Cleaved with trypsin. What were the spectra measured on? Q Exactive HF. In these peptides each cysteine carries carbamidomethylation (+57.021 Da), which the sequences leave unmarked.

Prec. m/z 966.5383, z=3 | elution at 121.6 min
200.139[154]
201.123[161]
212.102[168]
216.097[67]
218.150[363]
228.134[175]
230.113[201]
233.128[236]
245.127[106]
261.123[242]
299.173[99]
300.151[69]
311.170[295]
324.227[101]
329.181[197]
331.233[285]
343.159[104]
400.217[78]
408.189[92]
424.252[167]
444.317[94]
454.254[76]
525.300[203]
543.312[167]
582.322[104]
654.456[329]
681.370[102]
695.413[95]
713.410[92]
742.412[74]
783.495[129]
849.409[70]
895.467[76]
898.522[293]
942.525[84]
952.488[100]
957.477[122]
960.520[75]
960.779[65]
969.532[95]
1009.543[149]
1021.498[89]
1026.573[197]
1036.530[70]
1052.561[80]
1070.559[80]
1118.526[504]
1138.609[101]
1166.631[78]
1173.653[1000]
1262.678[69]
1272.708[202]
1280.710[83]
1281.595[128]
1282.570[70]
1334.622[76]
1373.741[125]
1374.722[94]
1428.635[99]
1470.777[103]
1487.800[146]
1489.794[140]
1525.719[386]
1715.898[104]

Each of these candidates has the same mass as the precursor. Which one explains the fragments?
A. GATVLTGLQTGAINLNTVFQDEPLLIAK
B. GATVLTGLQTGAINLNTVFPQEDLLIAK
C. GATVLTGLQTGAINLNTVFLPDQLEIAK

The answer is A.

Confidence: 99%
Interpreted peaks: 218.150 [y2]; 331.233 [y3]; 444.317 [y4]; 654.456 [y6]; 783.495 [y7]; 898.522 [y8]; 1026.573 [y9]; 1173.653 [y10]; 1272.708 [y11]; 1373.741 [y12]; 1487.800 [y13]; 230.113 [b3]; 329.181 [b4]; 543.312 [b6]; 713.410 [b8]; 942.525 [b10]; 200.139 [y2-H2O]; 201.123 [y2-NH3]; 1009.543 [y9-NH3]; 1470.777 [y13-NH3]; 969.532 [y18-H2O++]; 212.102 [b3-H2O]; 311.170 [b4-H2O]; 424.252 [b5-H2O]; 525.300 [b6-H2O]; 582.322 [b7-H2O]; 695.413 [b8-H2O]; 1052.561 [b12-H2O]; 1166.631 [b13-NH3]; 960.520 [precursor-H2O+++]; 216.097 [int. NT]; 228.134 [int. IN]; 299.173 [int. GLQ]; 324.227 [int. PLL]; 400.217 [int. TGLQ]